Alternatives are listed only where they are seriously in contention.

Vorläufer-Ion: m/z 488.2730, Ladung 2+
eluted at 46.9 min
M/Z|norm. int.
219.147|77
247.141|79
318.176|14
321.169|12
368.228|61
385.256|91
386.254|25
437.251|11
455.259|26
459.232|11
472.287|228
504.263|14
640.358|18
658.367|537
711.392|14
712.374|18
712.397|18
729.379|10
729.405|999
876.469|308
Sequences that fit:
1) VFAWSPIR (very high)
Formula: C48H70N12O10
Theoretical neutral mass: 974.5338 Da
Share of listed intensity explained: 97%
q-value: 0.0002
Taxon: Candidatus Lokiarchaeum
Peak assignments: a2 219.147; b2 247.141; b3 318.176; y5-NH3(2+) 321.169; y3-NH3 368.228; y3 385.256; y4-NH3 455.259; y4 472.287; b4 504.263; y5-H2O 640.358; y5 658.367; y6-H2O 711.392; y6-NH3 712.374; y6 729.405; y7 876.469

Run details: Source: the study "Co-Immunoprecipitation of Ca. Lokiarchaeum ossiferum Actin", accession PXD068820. Species of origin: Candidatus Lokiarchaeum ossiferum. The protease used was trypsin. MS used: timsTOF HT.